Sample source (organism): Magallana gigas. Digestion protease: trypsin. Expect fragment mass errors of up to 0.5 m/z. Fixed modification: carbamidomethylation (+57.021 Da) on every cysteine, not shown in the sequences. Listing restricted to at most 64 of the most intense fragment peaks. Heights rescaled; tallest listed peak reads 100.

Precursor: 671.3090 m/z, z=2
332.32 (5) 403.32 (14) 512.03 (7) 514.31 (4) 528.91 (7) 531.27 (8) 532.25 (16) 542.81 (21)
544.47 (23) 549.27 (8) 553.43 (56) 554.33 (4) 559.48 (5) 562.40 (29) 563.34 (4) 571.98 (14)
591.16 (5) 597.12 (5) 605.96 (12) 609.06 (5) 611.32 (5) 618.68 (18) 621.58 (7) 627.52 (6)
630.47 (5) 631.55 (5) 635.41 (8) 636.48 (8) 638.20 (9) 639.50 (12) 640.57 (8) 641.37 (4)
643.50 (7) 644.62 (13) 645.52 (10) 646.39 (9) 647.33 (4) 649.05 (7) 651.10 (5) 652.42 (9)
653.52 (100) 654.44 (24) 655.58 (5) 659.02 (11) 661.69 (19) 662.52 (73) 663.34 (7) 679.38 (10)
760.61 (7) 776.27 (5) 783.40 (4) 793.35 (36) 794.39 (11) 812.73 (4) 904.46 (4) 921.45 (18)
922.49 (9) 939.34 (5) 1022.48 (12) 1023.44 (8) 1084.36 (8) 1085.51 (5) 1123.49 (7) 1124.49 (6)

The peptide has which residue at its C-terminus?
Lysine, written K.

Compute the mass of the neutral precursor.
The neutral mass is 1340.603 Da, from (m/z − 1.00728) × 2.

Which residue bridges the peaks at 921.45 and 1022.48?
Measured gap 101.03 versus residue mass 101.05: a match to threonine (T).

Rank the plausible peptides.
MSTTQNFEANAK
Reliability: 99%

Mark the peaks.
| m/z | ion |
|---|---|
| 332.32 | y3+ |
| 403.32 | y4+ |
| 679.38 | y6+ |
| 793.35 | y7+ |
| 921.45 | y8+ |
| 1022.48 | y9+ |
| 1123.49 | y10+ |
| 562.40 | y10++ |
| 605.96 | y11++ |
| 549.27 | b5+ |
| 939.34 | b8+ |
| 1124.49 | b10+ |
| 514.31 | y5-H2O+ |
| 776.27 | y7-NH3+ |
| 904.46 | y8-NH3+ |
| 553.43 | y10-H2O++ |
| 531.27 | b5-H2O+ |
| 532.25 | y5+ or b5-NH3+ |
| 662.52 | prec-H2O++ |
| 794.39 | y7+ isotope |
| 922.49 | y8+ isotope |
| 1023.44 | y9+ isotope |

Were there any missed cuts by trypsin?
Missed cleavages: none.

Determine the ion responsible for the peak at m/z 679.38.
m/z 679.38 is due to y6+, that is, the last 6 residues (FEANAK), charge 1+.